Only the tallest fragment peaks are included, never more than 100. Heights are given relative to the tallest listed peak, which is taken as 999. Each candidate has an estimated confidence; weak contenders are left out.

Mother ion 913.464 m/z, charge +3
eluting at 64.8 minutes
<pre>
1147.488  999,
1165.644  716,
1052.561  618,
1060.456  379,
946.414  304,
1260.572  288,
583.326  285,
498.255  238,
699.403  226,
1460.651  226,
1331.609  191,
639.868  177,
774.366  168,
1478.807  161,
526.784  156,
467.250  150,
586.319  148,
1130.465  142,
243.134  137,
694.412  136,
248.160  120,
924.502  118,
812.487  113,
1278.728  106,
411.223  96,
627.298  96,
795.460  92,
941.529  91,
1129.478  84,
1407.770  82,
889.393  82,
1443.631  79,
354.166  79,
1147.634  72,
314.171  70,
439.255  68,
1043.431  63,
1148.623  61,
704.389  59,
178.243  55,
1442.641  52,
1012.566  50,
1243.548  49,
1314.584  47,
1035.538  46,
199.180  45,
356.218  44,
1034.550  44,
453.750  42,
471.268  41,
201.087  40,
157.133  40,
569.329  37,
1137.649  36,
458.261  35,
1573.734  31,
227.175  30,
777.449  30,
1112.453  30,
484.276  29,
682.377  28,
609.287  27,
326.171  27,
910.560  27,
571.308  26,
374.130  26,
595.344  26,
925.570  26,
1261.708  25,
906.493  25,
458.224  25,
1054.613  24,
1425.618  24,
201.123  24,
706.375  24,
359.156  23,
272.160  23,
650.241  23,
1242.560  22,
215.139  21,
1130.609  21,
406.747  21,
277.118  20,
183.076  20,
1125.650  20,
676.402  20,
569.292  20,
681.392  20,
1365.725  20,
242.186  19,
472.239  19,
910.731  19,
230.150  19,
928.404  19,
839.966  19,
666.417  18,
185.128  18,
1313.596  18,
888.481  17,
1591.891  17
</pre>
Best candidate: (pyro)-QEIIKVTEQLIEAISNGDFESYTK (very strong, 99%)
Modifications: cyclisation to pyroglutamate on the N-terminus
Bond coverage: 20 of 23
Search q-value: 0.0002
Protein's organism: Homo sapiens
Precursor neutral mass: 2737.370 Da
Identified fragments:
* 1147.49 = y10
* 1165.64 = b10
* 1052.56 = b9
* 1060.46 = y9
* 946.41 = y8
* 1260.57 = y11
* 583.33 = b10++
* 498.26 = y4
* 1460.65 = y13
* 1331.61 = y12
* 639.87 = b11++
* 774.37 = y6
* 1478.81 = b13
* 526.78 = b9++
* 467.25 = b4
* 1130.47 = y10-NH3
* 243.13 = EI internal
* 694.41 = b6
* 248.16 = y2
* 924.50 = b8
* 1278.73 = b11
* 411.22 = y3
* 627.30 = y5
* 795.46 = b7
* 1129.48 = y10-H2O
* 1407.77 = b12
* 889.39 = y7
* 1443.63 = y13-NH3
* 354.17 = b3
* 1147.63 = b10-H2O
* 314.17 = IEA internal
* 439.26 = a4
* 1043.43 = y9-NH3
* 1148.62 = b10-NH3
* 704.39 = b12++
* 1442.64 = y13-H2O
* 1243.55 = y11-NH3
* 1314.58 = y12-NH3
* 1035.54 = b9-NH3
* 199.18 = II-CO internal
* 356.22 = EII internal
* 1034.55 = b9-H2O
* 453.75 = b8-H2O++
* 201.09 = EA internal
* 157.13 = AI-CO internal
* 1137.65 = a10
* 458.26 = KVTE internal
* 1573.73 = y14
* 227.18 = II internal
* 777.45 = b7-H2O
* 484.28 = EQLI internal
* 609.29 = y5-H2O
* 326.17 = a3
* 374.13 = SNGD internal
* 595.34 = b5
* 1261.71 = b11-NH3
* 906.49 = b8-H2O
* 458.22 = VTEQ internal
* 201.12 = VT internal
* 359.16 = TEQ internal
* 272.16 = AIS internal
* 1242.56 = y11-H2O
* 215.14 = EI-CO internal
* 277.12 = FE internal
* 183.08 = EA-H2O internal
* 676.40 = b6-H2O
* 242.19 = IK internal
* 472.24 = TEQL internal
* 230.15 = y2-H2O
* 928.40 = y8-H2O
* 839.97 = b15++
* 666.42 = a6
* 185.13 = AI internal
* 1313.60 = y12-H2O
* 888.48 = b16-NH3++
* 1591.89 = b14

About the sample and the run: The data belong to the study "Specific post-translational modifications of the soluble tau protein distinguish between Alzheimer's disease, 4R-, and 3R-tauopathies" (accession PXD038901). Material from Homo sapiens was analysed. Protein digestion was performed with trypsin. Fragment spectra were generated by HCD and measured on Orbitrap Fusion Lumos.